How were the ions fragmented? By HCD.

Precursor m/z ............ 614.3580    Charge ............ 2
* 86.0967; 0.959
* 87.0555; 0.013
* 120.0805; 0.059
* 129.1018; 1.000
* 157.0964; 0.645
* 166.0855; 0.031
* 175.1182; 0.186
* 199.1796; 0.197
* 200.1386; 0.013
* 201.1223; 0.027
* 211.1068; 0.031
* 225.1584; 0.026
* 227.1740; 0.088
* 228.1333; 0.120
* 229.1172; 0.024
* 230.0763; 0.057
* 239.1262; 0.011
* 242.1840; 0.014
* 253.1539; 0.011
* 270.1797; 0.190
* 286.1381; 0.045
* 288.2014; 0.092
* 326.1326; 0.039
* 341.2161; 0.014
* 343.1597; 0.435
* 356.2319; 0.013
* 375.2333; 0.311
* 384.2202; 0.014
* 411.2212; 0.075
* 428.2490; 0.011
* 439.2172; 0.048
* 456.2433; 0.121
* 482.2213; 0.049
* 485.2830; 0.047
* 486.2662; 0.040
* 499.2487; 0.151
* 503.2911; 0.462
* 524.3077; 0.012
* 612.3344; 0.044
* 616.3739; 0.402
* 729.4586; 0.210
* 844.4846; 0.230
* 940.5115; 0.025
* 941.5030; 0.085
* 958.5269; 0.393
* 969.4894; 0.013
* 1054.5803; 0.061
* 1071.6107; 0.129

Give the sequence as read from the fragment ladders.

The precursor's neutral mass is 1226.701 Da, given m/z 614.3580 and charge 2+.

y fragments, read from the C-terminus, starting with one water and one proton (19.018):
y1 175.1182: +156.1004 = R
y2 288.2014: +113.0832 = L/I
y3 375.2333: +87.0319 = S
y4 503.2911: +128.0578 = Q
y5 616.3739: +113.0828 = L/I
y6 729.4586: +113.0847 = L/I
y7 844.4846: +115.0260 = D
y8 958.5269: +114.0423 = N
y9 1071.6107: +113.0838 = L/I
The whole peptide (MH+) lies 156.10 above the last y ion, matching a gap that could be R, or G + V

b series, reading in from the N-terminus, initial value a proton (1.007):
b? 157.0964: +156.0891 = a gap that could be R, or G + V
b? 270.1797: +113.0833 = L/I
b? 384.2202: +114.0405 = N
b? 499.2487: +115.0285 = D
b? 612.3344: +113.0857 = L/I
b? 940.5115: +328.1771 = residues not identified by this step
Taking water and the last b ion from MH+ leaves 269.19 = a gap that could be L/I + R

Sequence with mass gaps: <156.0891>LNDLLQSLR. Each L may be isoleucine.

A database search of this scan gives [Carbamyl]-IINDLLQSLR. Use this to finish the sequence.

156.0891 Da is [Carbamyl]-I, whose residues add up to 156.090.
The whole peptide comes to 1226.698 Da, against 1226.701 measured.

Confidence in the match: 0.90
Assignments:
129.1018  a1
86.0967  imm(L/I)
157.0964  b1
503.2911  y4
343.1597  int IND
616.3739  y5
958.5269  y8
375.2333  y3
844.4846  y7
729.4586  y6
199.1796  int LL-CO
270.1797  b2
175.1182  y1
499.2487  b4
1071.6107  y9
456.2433  int INDL
228.1333  int IN
288.2014  y2
227.1740  int LL
941.5030  y8-NH3
1054.5803  y9-NH3
230.0763  int ND
482.2213  b4-NH3
485.2830  y4-H2O
612.3344  b5
486.2662  y4-NH3
201.1223  int SL
940.5115  b8
229.1172  int DL
384.2202  b3
242.1840  a2
200.1386  int IN-CO
87.0555  imm(N)